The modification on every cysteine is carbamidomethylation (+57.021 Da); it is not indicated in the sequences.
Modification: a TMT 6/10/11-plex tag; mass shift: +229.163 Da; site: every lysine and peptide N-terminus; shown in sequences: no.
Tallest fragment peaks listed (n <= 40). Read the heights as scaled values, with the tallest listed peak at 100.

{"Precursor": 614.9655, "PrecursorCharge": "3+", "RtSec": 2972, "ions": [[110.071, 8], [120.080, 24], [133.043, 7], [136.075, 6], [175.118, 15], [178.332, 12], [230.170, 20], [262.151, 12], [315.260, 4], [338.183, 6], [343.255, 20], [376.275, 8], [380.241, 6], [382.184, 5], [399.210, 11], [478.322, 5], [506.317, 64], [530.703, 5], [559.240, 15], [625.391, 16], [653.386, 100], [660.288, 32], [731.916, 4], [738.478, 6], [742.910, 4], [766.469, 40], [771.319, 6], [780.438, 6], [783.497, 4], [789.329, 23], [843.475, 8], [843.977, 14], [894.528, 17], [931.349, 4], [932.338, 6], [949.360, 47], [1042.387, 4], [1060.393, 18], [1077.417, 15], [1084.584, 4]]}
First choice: LYFLQCETCHSR [99%]
Modifications: only the fixed ones; Formula: C77[13C]4H124N21[15N]O23S2; Calculated monoisotopic mass: 1841.8756 Da; Bonds covered: 11 of 11; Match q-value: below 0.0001; Organism: Homo sapiens
Ion assignments: 110.071 is immonium H, 120.080 is immonium F, 133.043 is immonium C(cam), 136.075 is immonium Y, 175.118 is y1+, 230.170 is whole tag, 262.151 is y2+, 315.260 is a1+, 343.255 is b1+, 382.184 is y3-NH3+, 399.210 is y3+, 478.322 is a2+, 506.317 is b2+, 530.703 is y8-NH3++, 559.240 is y4+, 625.391 is a3+, 653.386 is b3+, 660.288 is y5+, 738.478 is a4+, 766.469 is b4+, 771.319 is y6-H2O+, 789.329 is y6+, 894.528 is b5+, 931.349 is y7-H2O+, 932.338 is y7-NH3+, 949.360 is y7+, 1060.393 is y8-NH3+, 1077.417 is y8+

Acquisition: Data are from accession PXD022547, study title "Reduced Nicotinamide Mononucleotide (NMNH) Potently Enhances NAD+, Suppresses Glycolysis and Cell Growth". Organism: Homo sapiens. Recorded for this sample: material: cultured cells. The peptides result from digestion with trypsin. For these measurements the instrument was Orbitrap Fusion Lumos and fragmentation was done by HCD.